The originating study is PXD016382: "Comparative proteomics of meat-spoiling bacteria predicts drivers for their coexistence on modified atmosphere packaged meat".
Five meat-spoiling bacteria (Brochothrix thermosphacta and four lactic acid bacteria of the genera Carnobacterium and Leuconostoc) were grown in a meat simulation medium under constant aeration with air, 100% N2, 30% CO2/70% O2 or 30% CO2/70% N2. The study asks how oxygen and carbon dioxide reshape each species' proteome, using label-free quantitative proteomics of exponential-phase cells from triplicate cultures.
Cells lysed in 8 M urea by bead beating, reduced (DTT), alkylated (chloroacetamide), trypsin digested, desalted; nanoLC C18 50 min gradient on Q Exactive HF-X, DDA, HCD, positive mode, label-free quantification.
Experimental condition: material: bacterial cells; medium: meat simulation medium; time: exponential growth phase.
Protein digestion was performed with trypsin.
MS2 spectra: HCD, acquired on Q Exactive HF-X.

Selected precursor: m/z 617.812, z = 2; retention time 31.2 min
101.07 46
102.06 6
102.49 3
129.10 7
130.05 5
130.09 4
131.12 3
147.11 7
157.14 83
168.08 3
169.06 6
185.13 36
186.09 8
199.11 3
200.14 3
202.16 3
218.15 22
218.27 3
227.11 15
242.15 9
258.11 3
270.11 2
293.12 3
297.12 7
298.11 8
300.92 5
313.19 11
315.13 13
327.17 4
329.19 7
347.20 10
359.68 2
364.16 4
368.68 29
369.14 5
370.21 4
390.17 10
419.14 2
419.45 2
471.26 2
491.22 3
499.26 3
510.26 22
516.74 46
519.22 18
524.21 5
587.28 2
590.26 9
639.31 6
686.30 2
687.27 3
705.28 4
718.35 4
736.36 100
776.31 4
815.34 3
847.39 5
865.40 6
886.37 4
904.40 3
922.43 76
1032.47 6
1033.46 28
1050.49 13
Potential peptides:
- ALQGEPEYEAK (near certain)
Modified residues: none
Calculated monoisotopic mass: 1233.5877 Da
Source protein: Elongation factor Tu (tuf, A0A1D2KGU1)
Taxon: Brochothrix thermosphacta
Observed mass: 1233.609 Da
Order not shown by the fragments: A1-L2
Peaks accounted for:
| m/z | ion |
|---|---|
| 101.07 | imm(Q) |
| 102.06 | imm(E) |
| 129.10 | y1-H2O |
| 130.09 | y1-NH3 |
| 147.11 | y1 |
| 157.14 | a2 |
| 185.13 | b2 |
| 186.09 | QG internal |
| 199.11 | EP-CO internal |
| 200.14 | y2-H2O |
| 218.15 | y2 |
| 227.11 | EP internal |
| 242.15 | LQ internal |
| 293.12 | EY internal |
| 297.12 | QGE-H2O internal |
| 313.19 | b3 |
| 315.13 | QGE internal |
| 329.19 | y3-H2O |
| 347.20 | y3 |
| 359.68 | y6-H2O^2 |
| 364.16 | YEA internal |
| 368.68 | y6^2 |
| 370.21 | b4 |
| 390.17 | PEY internal |
| 471.26 | a5 |
| 499.26 | b5 |
| 510.26 | y4 |
| 516.74 | y9-H2O^2 |
| 519.22 | EPEY internal |
| 590.26 | PEYEA internal |
| 639.31 | y5 |
| 718.35 | y6-H2O |
| 736.36 | y6 |
| 865.40 | y7 |
| 922.43 | y8 |
| 1032.47 | y9-H2O |
| 1033.46 | y9-NH3 |
| 1050.49 | y9 |